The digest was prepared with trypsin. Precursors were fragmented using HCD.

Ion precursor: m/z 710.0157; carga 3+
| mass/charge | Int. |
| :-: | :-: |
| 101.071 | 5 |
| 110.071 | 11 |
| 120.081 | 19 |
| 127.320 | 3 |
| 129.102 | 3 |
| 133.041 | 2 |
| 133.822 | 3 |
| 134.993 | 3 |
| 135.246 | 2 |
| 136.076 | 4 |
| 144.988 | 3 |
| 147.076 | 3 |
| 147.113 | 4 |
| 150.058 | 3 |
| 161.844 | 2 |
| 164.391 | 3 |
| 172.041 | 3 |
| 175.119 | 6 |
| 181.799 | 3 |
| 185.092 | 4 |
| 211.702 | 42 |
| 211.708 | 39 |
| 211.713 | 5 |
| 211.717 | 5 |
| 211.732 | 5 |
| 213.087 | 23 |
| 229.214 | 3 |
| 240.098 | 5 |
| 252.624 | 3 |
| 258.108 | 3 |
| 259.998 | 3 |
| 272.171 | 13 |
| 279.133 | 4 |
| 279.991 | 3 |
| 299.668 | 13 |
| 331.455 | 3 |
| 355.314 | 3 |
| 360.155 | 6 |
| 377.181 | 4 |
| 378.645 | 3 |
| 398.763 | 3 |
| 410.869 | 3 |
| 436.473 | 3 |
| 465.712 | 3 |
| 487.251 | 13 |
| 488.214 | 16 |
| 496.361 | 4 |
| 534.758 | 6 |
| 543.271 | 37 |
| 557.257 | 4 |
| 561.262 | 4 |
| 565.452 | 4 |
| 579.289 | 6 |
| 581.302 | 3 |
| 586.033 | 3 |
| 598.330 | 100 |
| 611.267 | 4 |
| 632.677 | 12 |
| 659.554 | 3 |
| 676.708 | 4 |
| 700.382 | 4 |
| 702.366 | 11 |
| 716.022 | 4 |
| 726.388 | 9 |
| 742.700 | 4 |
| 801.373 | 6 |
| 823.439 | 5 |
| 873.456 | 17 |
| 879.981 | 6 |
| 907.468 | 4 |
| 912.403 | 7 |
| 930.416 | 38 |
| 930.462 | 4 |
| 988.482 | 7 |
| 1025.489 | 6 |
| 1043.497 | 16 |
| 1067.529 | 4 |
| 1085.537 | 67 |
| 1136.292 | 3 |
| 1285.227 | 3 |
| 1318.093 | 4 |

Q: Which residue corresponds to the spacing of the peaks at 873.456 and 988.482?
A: The spacing comes out at 115.026. That corresponds to aspartate (D), residue mass 115.027.

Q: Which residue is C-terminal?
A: It is arginine (R).

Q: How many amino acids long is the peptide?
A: The peptide is 19 residues long.

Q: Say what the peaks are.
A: 175.119 is y1+ +R; 272.171 is y2+ +P; 598.330 is y5+ +PQT; 299.668 is y5++; 726.388 is y6+ +Q; 873.456 is y7+ +F; 988.482 is y8+ +D; 1085.537 is y9+ +P; 543.271 is y9++; 487.251 is b5+; 801.373 is b8+ +GEQ; 930.416 is b9+ +E; 1043.497 is b10+ +L; 581.302 is y5-NH3+; 1067.529 is y9-H2O+; 534.758 is y9-NH3++; 912.403 is b9-H2O+; 1025.489 is b10-H2O+; 185.092 is int. PD-CO; 213.087 is int. PD; 240.098 is int. EQ-H2O; 258.108 is int. EQ; 360.155 is int. PDF; 488.214 is int. PDFQ; 101.071 is Imm-Q; 120.081 is Imm-F

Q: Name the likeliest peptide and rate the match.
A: TGSQLGEQELPDFQPQTPR
Assignment confidence: near certain
Next best: none